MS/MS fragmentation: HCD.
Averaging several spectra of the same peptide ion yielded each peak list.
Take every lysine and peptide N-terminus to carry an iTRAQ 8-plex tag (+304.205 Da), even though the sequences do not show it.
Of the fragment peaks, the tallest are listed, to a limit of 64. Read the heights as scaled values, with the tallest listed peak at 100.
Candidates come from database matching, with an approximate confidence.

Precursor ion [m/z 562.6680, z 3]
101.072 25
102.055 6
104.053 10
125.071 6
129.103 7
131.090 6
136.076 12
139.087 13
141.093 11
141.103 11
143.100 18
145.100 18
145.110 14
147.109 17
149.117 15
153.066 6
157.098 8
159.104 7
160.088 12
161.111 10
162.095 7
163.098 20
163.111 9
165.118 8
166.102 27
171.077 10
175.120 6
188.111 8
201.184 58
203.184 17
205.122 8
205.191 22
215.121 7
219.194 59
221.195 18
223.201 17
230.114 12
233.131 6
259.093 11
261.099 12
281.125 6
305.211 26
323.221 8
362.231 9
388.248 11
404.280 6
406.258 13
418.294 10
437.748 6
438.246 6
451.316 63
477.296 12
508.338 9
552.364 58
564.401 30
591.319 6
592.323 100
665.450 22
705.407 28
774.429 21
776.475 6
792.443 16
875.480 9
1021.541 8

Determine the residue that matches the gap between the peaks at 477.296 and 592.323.
Between the peaks lies a gap of 115.027, matching aspartate (D), for which the residue mass is 115.027.

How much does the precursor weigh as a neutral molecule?
Take the m/z, subtract 1.00728, multiply what remains by 3, and you get 1684.982 Da.

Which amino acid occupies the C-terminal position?
K, that is, lysine.

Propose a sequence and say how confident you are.
TADLSTQLTK
Confidence: 0.99
Other candidates: none

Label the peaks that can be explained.
b3: 592.323
y1: 451.316
y2: 552.364
b4: 705.407
tag ion: 305.211
immonium Q: 101.072
y3: 665.450
b5-H2O: 774.429
b5: 792.443
b1: 406.258
b2: 477.296
y4-H2O++: 388.248
b6-H2O: 875.480
b7: 1021.541
y4-NH3: 776.475

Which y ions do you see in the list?
y1, y2 and y3.

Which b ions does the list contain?
b1, b2, b3, b4, b5 and b7.